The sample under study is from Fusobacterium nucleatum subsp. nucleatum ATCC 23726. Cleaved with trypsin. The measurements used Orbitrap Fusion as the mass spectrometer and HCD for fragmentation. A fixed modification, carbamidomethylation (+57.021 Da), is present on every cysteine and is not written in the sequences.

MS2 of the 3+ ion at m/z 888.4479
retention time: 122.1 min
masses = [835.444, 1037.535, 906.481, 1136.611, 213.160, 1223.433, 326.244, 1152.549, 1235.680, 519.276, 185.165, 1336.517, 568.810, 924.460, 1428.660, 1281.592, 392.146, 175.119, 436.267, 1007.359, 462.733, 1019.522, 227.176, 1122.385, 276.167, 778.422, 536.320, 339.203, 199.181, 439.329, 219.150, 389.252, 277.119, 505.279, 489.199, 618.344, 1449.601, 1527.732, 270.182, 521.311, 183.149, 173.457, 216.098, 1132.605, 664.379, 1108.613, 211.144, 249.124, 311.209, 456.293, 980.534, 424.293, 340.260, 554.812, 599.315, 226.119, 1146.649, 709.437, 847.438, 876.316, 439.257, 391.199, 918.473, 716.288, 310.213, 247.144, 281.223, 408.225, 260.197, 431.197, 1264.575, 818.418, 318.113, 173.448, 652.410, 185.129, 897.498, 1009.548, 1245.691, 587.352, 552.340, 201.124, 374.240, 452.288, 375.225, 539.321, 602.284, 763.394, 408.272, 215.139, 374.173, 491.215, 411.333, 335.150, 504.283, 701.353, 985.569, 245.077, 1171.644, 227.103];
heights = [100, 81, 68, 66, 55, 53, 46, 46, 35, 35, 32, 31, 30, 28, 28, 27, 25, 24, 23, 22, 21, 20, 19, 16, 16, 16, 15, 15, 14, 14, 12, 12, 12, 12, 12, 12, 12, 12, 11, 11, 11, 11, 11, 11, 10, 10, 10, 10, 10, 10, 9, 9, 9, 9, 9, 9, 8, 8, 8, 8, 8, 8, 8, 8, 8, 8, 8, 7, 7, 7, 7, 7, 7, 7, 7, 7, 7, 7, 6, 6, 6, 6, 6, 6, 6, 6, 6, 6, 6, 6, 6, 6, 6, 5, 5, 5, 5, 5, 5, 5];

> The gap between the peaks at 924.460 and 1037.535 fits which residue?
They sit 113.075 apart, and that matches leucine or isoleucine (L/I) (residue mass 113.084).

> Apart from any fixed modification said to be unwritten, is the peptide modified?
No, none.

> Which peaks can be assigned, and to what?
175.119 -> y1 +R, 276.167 -> y2 +T, 389.252 -> y3 +L, 536.320 -> y4 +F, 664.379 -> y5 +Q, 778.422 -> y6 +N, 835.444 -> y7 +G, 906.481 -> y8 +A, 1152.549 -> y10 +DM, 1281.592 -> y11 +E, 1428.660 -> y12 +F, 1527.732 -> y13 +V, 436.267 -> b4, 924.460 -> b8, 462.733 -> b8²⁺, 1037.535 -> b9 +L, 519.276 -> b9²⁺, 1136.611 -> b10 +V, 568.810 -> b10²⁺, 1235.680 -> b11 +V, 618.344 -> b11²⁺, 818.418 -> y7-NH3, 1264.575 -> y11-NH3, 408.272 -> a4, 1009.548 -> a9, 1108.613 -> a10, 215.139 -> int LT, 219.150 -> int VF-CO, 227.103 -> int PE, 245.077 -> int ED, 247.144 -> int VF, 249.124 -> int EF-CO, 277.119 -> int EF, 318.113 -> int DMA, 374.173 -> int PEF, 392.146 -> int EFD, 489.199 -> int PEFD, 491.215 -> int VFED, 602.284 -> int PEFDL, 701.353 -> int PEFDLV

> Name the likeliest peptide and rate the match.
KGIHPEFDLVVFEDMAGNQFLTR
Conf.: confident, 99%
Further peaks fit a co-eluting peptide: VLLLITDMCSMYCR (2+), giving 213.160 -> b2, 326.244 -> b3, 335.150 -> y2, 439.329 -> b4, 716.288 -> y5, 876.316 -> y6, 1007.359 -> y7, 1122.385 -> y8, 1223.433 -> y9, 1336.517 -> y10, 1449.601 -> y11